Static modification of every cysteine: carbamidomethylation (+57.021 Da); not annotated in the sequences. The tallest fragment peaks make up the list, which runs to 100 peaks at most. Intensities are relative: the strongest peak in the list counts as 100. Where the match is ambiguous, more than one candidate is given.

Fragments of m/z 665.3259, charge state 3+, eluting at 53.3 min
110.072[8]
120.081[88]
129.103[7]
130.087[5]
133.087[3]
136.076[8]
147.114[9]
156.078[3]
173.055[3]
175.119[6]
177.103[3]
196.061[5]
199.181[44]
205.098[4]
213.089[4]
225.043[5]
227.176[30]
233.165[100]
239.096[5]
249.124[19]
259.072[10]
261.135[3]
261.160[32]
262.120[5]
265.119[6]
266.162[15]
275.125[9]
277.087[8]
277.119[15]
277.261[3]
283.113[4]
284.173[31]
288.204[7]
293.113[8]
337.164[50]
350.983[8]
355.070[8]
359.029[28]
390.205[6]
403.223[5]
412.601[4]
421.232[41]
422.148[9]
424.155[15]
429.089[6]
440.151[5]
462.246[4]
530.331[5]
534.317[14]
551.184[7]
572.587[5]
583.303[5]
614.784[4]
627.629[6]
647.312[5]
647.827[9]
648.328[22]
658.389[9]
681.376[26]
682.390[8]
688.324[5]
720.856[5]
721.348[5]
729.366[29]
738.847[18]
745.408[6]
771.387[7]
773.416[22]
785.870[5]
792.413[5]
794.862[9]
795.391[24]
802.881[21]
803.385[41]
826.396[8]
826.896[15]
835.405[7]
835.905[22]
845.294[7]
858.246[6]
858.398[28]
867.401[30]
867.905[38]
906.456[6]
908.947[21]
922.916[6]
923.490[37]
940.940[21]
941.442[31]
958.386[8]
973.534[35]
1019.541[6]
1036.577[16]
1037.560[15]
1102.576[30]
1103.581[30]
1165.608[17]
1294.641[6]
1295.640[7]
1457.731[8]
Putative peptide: IFEM[Oxidation]YEEINQFLHHK (high)
Modifications: oxidation on M4 | Precursor error: +7.8 ppm | Matched intensity: 58% | Bond coverage: 13 of 14 | Source protein: Protein FAM200C (FAM200C, Q8IZ13) | Residues: 343-357 | Protein's organism: Homo sapiens | Neutral mass: 1992.956 Da | Stretches of unproven order: N9-Q10
Ion assignments: 233.17 -> a2; 120.08 -> immonium F; 803.39 -> y12(2+) M+1; 421.23 -> y3; 867.91 -> y13(2+) M+1; 923.49 -> y7; 261.16 -> b2; 284.17 -> y2; 941.44 -> y14(2+) M+1; 867.40 -> y13(2+); 729.37 -> y11(2+); 858.40 -> y13-H2O(2+); 681.38 -> y5; 802.88 -> y12(2+); 940.94 -> y14(2+); 249.12 -> internal FE-CO; 1165.61 -> y9; 1036.58 -> y8; 424.16 -> internal FEM[Oxidation]; 277.12 -> internal FE; 266.16 -> y2-H2O; 534.32 -> y4; 147.11 -> y1; 647.83 -> y10(2+); 275.13 -> internal HH; 110.07 -> immonium H; 1457.73 -> y11; 277.09 -> internal EM[Oxidation]; 136.08 -> immonium Y; 958.39 -> b7; 293.11 -> internal YE; 129.10 -> y1-H2O; 835.41 -> y13-CH4SO(2+); 1295.64 -> y10 M+1; 1294.64 -> y10; 390.21 -> b3; 906.46 -> y7-NH3; 265.12 -> internal YE-CO; 627.63 -> y14(3+); 1019.54 -> y8-NH3; 720.86 -> y11-NH3(2+); 583.30 -> y9(2+); 792.41 -> y6-NH3; 130.09 -> y1-NH3; 440.15 -> internal EM[Oxidation]Y; 403.22 -> y3-H2O; 462.25 -> y7(2+)

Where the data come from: The sample is from Homo sapiens. Fragmentation by HCD.